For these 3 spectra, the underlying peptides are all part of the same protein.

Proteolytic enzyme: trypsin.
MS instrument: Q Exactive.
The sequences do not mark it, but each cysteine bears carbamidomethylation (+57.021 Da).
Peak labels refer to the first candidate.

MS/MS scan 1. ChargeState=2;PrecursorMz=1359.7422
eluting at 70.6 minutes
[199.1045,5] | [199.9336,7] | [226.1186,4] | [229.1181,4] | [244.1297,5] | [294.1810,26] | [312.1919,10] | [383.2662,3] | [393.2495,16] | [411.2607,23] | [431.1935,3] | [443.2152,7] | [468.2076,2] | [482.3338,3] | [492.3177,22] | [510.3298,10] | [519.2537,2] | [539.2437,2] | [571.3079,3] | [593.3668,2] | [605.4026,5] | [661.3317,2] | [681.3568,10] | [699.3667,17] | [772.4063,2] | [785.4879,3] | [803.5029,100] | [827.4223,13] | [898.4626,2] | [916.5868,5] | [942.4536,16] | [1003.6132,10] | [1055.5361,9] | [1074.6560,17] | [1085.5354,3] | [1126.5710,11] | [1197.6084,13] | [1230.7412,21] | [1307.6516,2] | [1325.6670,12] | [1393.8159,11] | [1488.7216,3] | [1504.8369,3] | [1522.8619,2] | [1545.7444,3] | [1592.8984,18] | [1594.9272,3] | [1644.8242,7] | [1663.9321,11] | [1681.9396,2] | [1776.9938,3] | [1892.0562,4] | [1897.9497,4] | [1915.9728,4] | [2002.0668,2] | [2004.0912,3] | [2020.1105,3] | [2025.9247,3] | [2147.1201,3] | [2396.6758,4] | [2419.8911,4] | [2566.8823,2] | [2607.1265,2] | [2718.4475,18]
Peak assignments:
ion	m/z
y(2) +FK	294.1810
y(3) +V	393.2495
y(4) +V	492.3177
y(5) +I	605.4026
y(7) +PT	803.5029
y(8) +I	916.5868
y(9) +S	1003.6132
y(10) +A	1074.6560
y(12) +GV	1230.7412
y(13) +Y	1393.8159
y(15) +AQ	1592.8984
y(16) +A	1663.9321
y(18) +DL	1892.0562
y(19) +Q	2020.1105
b(2) +ID	229.1181
b(4) +VD	443.2152
b(5) +K	571.3079
b(6) +Q	699.3667
b(7) +Q	827.4223
b(8) +D	942.4536
b(9) +L	1055.5361
b(10) +A	1126.5710
b(11) +A	1197.6084
b(12) +Q	1325.6670
b(13) +Y	1488.7216
b(14) +G	1545.7444
b(15) +V	1644.8242
b(18) +ASI	1915.9728
y(7)-H2O	785.4879
y(14)-NH3	1504.8369
b(6)-H2O	681.3568
b(12)-H2O	1307.6516
b(18)-H2O	1897.9497
int. DK	244.1297
int. IPT	312.1919
int. PTIV	411.2607
int. PTIVV	510.3298
ID: IDVDKQQDLAAQYGVASIPTIVVFK
Conf.: 0.99

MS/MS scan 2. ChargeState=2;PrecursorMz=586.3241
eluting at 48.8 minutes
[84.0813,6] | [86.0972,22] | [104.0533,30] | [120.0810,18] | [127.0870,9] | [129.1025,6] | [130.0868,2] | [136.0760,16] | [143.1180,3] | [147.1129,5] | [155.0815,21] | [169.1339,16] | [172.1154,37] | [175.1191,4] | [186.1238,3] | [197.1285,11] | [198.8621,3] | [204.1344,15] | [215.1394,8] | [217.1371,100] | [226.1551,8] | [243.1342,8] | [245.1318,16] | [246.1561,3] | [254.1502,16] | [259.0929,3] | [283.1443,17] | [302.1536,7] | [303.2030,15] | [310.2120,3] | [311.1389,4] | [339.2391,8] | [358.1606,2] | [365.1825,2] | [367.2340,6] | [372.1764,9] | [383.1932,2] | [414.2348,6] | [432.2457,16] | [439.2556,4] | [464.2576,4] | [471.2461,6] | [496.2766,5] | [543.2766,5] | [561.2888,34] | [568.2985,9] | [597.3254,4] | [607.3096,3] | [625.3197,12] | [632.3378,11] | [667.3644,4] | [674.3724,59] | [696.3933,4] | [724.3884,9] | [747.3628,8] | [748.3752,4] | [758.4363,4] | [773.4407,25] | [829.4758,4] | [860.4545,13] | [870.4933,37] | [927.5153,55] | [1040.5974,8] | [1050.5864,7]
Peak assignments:
ion	m/z
y(1) +K	147.1129
y(2) +G	204.1344
y(3) +V	303.2030
y(4) +E	432.2457
y(5) +E	561.2888
y(6) +I	674.3724
y(7) +V	773.4407
y(8) +P	870.4933
y(9) +G	927.5153
y(9)^2+	464.2576
y(10) +L	1040.5974
b(2) +ML	245.1318
b(3) +G	302.1536
y(1)-H2O	129.1025
y(1)-NH3	130.0868
y(2)-H2O	186.1238
y(4)-H2O	414.2348
y(5)-H2O	543.2766
a(2)	217.1371
int. GP-CO	127.0870
int. GP	155.0815
int. PV-CO	169.1339
int. PV	197.1285
int. IE-CO	215.1394
int. IE	243.1342
int. GPV	254.1502
int. EE	259.0929
int. PVI	310.2120
int. EEV	358.1606
int. LGPV	367.2340
int. IEE	372.1764
int. PVIE	439.2556
int. VIEE	471.2461
int. PVIEE	568.2985
int. PVIEEV	667.3644
Imm-K-NH3	84.0813
Imm-L/I	86.0972
Imm-M	104.0533
ID: MLGPVIEEVGK
Conf.: 0.99

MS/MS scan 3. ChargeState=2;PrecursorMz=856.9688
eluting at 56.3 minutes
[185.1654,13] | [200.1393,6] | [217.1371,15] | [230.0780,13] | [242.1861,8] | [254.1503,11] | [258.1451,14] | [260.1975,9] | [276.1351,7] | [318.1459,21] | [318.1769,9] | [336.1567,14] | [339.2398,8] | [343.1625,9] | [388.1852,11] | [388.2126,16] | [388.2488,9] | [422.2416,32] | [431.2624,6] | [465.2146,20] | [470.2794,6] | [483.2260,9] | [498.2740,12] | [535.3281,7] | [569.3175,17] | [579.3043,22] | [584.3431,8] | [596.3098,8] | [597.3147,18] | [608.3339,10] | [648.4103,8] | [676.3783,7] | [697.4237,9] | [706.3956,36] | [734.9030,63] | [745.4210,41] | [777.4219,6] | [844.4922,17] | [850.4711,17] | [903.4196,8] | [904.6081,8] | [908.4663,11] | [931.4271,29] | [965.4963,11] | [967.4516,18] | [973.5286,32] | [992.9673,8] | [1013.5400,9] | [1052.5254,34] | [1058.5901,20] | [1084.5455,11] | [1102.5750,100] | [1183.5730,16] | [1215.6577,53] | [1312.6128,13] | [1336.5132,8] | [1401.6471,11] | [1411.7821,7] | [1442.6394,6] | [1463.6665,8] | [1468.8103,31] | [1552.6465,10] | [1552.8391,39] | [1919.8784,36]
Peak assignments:
ion	m/z
y(3) +GNK	318.1769
y(4) +I	431.2624
y(7) +GKE	745.4210
y(8) +V	844.4922
y(9) +E	973.5286
y(10) +E	1102.5750
y(11) +I	1215.6577
y(11)^2+	608.3339
y(13) +PV	1411.7821
y(13)^2+	706.3956
y(14) +G	1468.8103
y(14)^2+	734.9030
b(5)	498.2740
a(2)	217.1371
a(5)	470.2794
int. GPV	254.1503
int. KE	258.1451
ID: MLGPVIEEVGKEIGNK
Conf.: 0.99

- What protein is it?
  Thioredoxin (trxA, A0A0B7GX02, Treponema phagedenis).

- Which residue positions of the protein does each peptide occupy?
  MLGPVIEEVGK (35-45), MLGPVIEEVGKEIGNK (35-50), IDVDKQQDLAAQYGVASIPTIVVFK (56-80).

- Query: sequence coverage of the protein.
  The peptides cover 41 of the 105 residues, i.e. 39%.